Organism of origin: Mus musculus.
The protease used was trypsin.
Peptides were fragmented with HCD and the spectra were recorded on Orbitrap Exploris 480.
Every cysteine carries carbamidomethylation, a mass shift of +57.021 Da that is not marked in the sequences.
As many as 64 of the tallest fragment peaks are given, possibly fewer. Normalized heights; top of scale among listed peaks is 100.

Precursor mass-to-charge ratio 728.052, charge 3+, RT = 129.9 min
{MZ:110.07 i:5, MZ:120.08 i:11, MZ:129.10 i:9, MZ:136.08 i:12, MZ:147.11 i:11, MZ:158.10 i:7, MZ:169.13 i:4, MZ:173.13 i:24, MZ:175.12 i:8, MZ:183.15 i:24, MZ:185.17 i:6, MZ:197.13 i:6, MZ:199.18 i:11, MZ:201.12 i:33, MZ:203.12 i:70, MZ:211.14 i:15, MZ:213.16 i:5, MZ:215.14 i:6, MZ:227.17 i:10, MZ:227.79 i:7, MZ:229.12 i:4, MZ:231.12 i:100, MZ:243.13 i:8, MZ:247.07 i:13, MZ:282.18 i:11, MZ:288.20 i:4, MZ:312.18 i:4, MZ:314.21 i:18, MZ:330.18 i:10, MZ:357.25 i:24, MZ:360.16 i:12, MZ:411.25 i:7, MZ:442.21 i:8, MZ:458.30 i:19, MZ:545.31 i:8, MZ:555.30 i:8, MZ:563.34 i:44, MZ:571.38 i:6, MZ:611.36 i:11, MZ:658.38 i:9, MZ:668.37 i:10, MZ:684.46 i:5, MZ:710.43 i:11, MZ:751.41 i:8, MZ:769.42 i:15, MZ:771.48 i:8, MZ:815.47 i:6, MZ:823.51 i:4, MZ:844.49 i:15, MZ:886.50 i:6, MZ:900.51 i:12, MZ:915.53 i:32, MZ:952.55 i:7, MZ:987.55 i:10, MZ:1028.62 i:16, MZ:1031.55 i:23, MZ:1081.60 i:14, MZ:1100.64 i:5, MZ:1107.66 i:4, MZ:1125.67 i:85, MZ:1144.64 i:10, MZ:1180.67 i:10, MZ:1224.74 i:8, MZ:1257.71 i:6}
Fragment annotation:
- 1081.60: y9
- 247.07: b2
- 360.16: b3
- 710.43: y6
- 611.36: y5
- 1180.67: y10
- 175.12: y1
- 411.25: y3
- 952.55: y8
- 110.07: Imm-H
- 312.18: y2
- 823.51: y7
Assignment: MDILLNGNMVEELVTVVHR
Conf.: 0.90
PTMs: none
Theoretical neutral mass: 2181.1286 Da
Share of listed intensity explained: 11%
Backbone bonds with an ion: 11 of 18
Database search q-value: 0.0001
Protein's organism: Mus musculus